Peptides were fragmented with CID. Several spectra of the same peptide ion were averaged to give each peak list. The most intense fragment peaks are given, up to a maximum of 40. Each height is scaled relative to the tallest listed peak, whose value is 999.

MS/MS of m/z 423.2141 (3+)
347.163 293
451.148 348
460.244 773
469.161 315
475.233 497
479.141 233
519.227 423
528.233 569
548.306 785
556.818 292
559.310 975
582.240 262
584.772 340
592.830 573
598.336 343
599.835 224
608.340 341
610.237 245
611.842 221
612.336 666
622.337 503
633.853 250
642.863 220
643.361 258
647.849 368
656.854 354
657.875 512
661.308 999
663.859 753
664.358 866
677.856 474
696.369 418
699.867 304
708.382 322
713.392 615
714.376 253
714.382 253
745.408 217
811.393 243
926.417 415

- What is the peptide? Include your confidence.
  VLEDDHVIDGR
Match confidence: 99%
Other possibilities: nothing close

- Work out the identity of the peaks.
    347.163 y3
  460.244 y4
  559.310 y5
  696.369 y6
  811.393 y7
  926.417 y8
  528.233 y9²⁺
  584.772 y10²⁺
  519.227 y9-H2O²⁺

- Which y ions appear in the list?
  y3, y4, y5, y6, y7, y8, y9 and y10.

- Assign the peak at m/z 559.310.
  The ion at m/z 559.310 is y5, corresponding to the last 5 residues (VIDGR), charge 1+.